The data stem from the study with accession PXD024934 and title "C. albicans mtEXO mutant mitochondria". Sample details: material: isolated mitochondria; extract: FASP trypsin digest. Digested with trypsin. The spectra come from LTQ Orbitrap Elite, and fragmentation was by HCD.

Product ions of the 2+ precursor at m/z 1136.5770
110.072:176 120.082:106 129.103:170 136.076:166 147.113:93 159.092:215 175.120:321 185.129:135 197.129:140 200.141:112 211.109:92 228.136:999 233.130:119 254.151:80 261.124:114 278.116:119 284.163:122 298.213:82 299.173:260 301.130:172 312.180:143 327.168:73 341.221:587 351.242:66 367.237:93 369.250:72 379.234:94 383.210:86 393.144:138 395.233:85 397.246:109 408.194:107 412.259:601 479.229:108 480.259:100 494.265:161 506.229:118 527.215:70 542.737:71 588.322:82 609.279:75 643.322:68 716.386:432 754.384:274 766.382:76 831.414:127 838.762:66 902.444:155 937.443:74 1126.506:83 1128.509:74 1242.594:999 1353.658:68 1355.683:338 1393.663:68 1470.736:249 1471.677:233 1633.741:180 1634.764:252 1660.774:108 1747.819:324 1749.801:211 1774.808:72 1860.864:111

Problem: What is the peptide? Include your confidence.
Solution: INLAINYDLPNEADQYLHR [99%]

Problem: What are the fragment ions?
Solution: 110.072 (imm(H)), 136.076 (imm(Y)), 175.120 (y1), 185.129 (internal LA), 200.141 (a2), 211.109 (b2-NH3), 228.136 (b2), 278.116 (internal NY), 298.213 (internal LAI), 299.173 (internal NLA), 312.180 (y2), 341.221 (b3), 393.144 (internal NYD), 395.233 (b4-NH3), 412.259 (b4), 506.229 (internal INYD), 527.215 (internal PNEAD), 588.322 (y4), 716.386 (y5), 831.414 (y6), 902.444 (y7), 1128.509 (y9-NH3), 1242.594 (y10), 1353.658 (b12-NH3), 1355.683 (y11), 1633.741 (y13), 1747.819 (y14), 1860.864 (y15)

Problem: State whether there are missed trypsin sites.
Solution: It has none.

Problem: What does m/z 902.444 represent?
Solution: m/z 902.444: y7, the last 7 residues (ADQYLHR), charge 1+.